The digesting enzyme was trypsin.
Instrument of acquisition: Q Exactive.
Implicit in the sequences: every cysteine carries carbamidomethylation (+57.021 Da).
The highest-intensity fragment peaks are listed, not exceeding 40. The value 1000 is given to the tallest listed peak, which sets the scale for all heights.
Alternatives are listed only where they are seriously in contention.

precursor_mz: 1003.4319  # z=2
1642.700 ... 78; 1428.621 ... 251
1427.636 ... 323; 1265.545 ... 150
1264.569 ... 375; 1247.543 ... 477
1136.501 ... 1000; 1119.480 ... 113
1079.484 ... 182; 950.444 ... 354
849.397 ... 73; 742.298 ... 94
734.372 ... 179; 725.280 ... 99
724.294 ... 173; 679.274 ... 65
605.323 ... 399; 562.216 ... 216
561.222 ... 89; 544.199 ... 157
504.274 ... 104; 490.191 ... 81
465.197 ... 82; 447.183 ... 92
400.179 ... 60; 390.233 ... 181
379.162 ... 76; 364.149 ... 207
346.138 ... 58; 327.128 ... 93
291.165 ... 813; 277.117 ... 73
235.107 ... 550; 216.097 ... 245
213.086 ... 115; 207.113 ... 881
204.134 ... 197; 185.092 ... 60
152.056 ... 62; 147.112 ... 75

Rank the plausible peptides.
SFETNYQGETDETNVSGK
P(correct): 0.99

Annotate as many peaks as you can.
  1136.501 y11
  207.113 a2
  291.165 y3
  235.107 b2
  1247.543 y12-NH3
  605.323 y6
  1264.569 y12
  950.444 y9
  1427.636 y13
  216.097 int. TN
  562.216 b5-NH3
  364.149 b3
  204.134 y2
  1079.484 y10
  390.233 y4
  734.372 y7
  724.294 b6-H2O
  1119.480 y11-NH3
  504.274 y5
  725.280 b6-NH3
  742.298 b6
  447.183 b4-H2O
  561.222 b5-H2O
  465.197 b4
  1642.700 y15
  379.162 int. TNY
  147.112 y1
  277.117 int. FE
  849.397 y8
  346.138 b3-H2O

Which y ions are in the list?
y1, y2, y3, y4, y5, y6, y7, y8, y9, y10, y11, y12, y13 and y15.

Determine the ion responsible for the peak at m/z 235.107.
It is b2 at m/z 235.107: the first 2 residues (SF), charge 1+.